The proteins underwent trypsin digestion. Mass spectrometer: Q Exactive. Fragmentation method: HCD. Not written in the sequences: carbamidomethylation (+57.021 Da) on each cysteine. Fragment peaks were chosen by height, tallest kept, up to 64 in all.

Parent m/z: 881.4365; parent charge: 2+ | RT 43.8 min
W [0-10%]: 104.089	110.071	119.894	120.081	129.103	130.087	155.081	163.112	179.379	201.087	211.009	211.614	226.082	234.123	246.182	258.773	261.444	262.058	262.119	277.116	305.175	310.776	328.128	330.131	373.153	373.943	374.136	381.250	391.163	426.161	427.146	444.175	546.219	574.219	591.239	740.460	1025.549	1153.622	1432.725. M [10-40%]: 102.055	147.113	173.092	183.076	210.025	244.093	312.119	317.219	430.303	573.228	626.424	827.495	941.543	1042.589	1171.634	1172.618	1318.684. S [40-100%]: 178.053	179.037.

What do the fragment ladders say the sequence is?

For the precursor at m/z 881.4365 in charge state 2+, the neutral mass is 1760.858 Da.

The y ions, taken from the C-terminus, build up from water plus a proton (19.018):
y1 147.113: +128.095 = K
y2 246.182: +99.069 = V
y3 317.219: +71.037 = A
y4 430.303: +113.084 = L/I
y6 626.424: +196.121 = possibly P + V
y7 740.460: +114.036 = N
y8 827.495: +87.035 = S
y9 941.543: +114.048 = N
y10 1042.589: +101.046 = T
y11 1171.634: +129.045 = E
y12 1318.684: +147.050 = F
y13 1432.725: +114.041 = N
How far from the last y ion to MH+? 329.14 = a gap that this step does not resolve

b ladder (N-terminus first), start = proton (1.007):
b2 201.087: +200.080 = possibly A + E
b3 330.131: +129.044 = E
b4 444.175: +114.044 = N
b5 591.239: +147.064 = F

Sequence with mass gaps: {200.080}ENFETNSN{196.121}LAVK. Read L as L or I.

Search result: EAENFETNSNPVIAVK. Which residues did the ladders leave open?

EA accounts for the 200.080 gap (calc. 200.080).
PV accounts for the 196.121 gap (calc. 196.121).
Total: 1760.858 Da calculated, 1760.858 Da from the precursor.

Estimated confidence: very strong, 99%
Marked peaks:
y1	147.113
y2	246.182
y3	317.219
y4	430.303
y6	626.424
y7	740.460
y8	827.495
y9	941.543
y10	1042.589
y11	1171.634
y12	1318.684
y13	1432.725
b2	201.087
b3	330.131
b4	444.175
b5	591.239
y1-H2O	129.103
y1-NH3	130.087
y10-NH3	1025.549
y11-H2O	1153.622
b2-H2O	183.076
b3-H2O	312.119
b4-H2O	426.161
b4-NH3	427.146
b5-H2O	573.228
b5-NH3	574.219
a1	102.055
a2	173.092
EN-H2O internal	226.082
NF-CO internal	234.123
EN internal	244.093
NF internal	262.119
FE internal	277.116
ENF-H2O internal	373.153
PVIA internal	381.250
ENF internal	391.163
immonium F	120.081